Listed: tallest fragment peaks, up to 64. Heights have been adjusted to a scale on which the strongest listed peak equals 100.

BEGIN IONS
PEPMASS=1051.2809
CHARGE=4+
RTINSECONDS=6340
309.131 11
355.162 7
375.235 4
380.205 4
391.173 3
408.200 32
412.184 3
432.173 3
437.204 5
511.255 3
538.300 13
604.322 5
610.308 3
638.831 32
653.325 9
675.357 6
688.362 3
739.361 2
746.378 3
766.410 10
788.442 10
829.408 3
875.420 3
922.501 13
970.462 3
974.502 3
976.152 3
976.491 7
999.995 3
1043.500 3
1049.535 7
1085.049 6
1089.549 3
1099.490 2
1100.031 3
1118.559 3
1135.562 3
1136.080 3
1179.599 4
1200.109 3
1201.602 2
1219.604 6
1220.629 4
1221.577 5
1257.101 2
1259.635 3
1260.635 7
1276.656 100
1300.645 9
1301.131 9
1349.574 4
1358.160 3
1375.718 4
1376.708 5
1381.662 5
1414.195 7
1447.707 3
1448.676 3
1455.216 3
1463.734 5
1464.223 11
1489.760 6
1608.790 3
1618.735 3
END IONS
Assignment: NHGVPVAIGESGTPMPVHFAVATQSDLNVPQEGVLDYSLR, probability 99%
Modifications: none
Calculated mass: 4201.0902 Da
Error: +1.0 ppm
Order taken from the database: N1-G3, P5-V6, G9-E10, S11-G12, P14-M15, P16-A20, Q24-D26, Q31-E32, G33-V34, S38-R40
Identified fragments: {"y11": 1276.656, "b4": 408.200, "y11 2+": 638.831, "y8": 922.501, "y4": 538.300, "b29 2+ iso1": 1464.223, "b3": 309.131, "b8": 788.442, "y6": 766.410, "b26 2+": 1300.645, "y5": 653.325, "b28 2+": 1414.195, "internal-PQE": 355.162, "b21 2+": 1049.535, "b29 3+ iso1": 976.491, "b13": 1219.604, "y13": 1489.760, "b7": 675.357, "b22 2+": 1085.049, "b29 2+": 1463.734, "b6": 604.322, "y3": 375.235, "a4": 380.205, "y10": 1179.599, "y12": 1375.718, "b13 2+": 610.308, "b4-NH3": 391.173, "y12 2+": 688.362, "b15": 1447.707, "b29-NH3 2+": 1455.216, "internal-TQSD": 432.173, "internal-PQEG": 412.184, "b23 2+": 1135.562, "b10": 974.502, "b12": 1118.559, "b29 3+": 976.152, "b20 2+": 999.995, "y11-NH3": 1259.635, "internal-PQEGV": 511.255, "b13-H2O": 1201.602}

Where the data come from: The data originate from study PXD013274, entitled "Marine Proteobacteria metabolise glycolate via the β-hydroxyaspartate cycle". The origin of the sample is Paracoccus denitrificans PD1222. The sample: strain: PD1222; material: cells; time: mid-exponential phase; extract: SDS lysate, tryptic peptides (SP3). The protein sample was treated with trypsin for digestion. The mass spectrometer was Q Exactive.